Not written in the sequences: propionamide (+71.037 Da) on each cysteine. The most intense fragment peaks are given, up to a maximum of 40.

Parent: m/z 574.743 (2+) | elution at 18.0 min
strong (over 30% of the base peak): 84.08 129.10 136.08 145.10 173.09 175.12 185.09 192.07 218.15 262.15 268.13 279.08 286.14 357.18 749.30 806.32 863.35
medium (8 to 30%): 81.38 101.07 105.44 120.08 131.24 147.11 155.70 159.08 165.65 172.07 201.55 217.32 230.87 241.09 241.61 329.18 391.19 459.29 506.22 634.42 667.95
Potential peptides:
  (+42.01)-AATGGGADDESR: 0.99
Calculated mass: 1147.4742 Da; Precursor neutral mass: 1147.471 Da; Residues the ladder does not order: A1-A2, G5-D8
Labelled peaks: 145.10 = int AT-CO, 159.08 = int TG, 173.09 = int AT, 175.12 = y1, 185.09 = b2, 262.15 = y2, 268.13 = b3-H2O, 286.14 = b3, 391.19 = y3, 506.22 = y4, 806.32 = y8, 863.35 = y9

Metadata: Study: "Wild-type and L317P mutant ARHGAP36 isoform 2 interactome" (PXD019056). The sample was obtained from Mus musculus. NIH-3T3 cells expressing LAP-tagged ARHGAP36 (24 h post-transduction) lysed; anti-GFP capture, PreScission elution, S-protein agarose purification; on-bead DTT/acrylamide reduction-alkylation and Trypsin/LysC digestion; nanoLC-MS/MS (Q Exactive HF-X or Orbitrap Fusion), Byonic search, spectral counting. Experimental condition: strain: NIH-3T3; material: fibroblast cells; treatment: retroviral transduction of ARHGAP36-LAP; time: 24 hours after transduction; medium: DMEM with 10% calf serum; extract: LAP tandem affinity purification (anti-GFP and S-protein beads), on-bead digest. The peptides come from proteins digested with trypsin.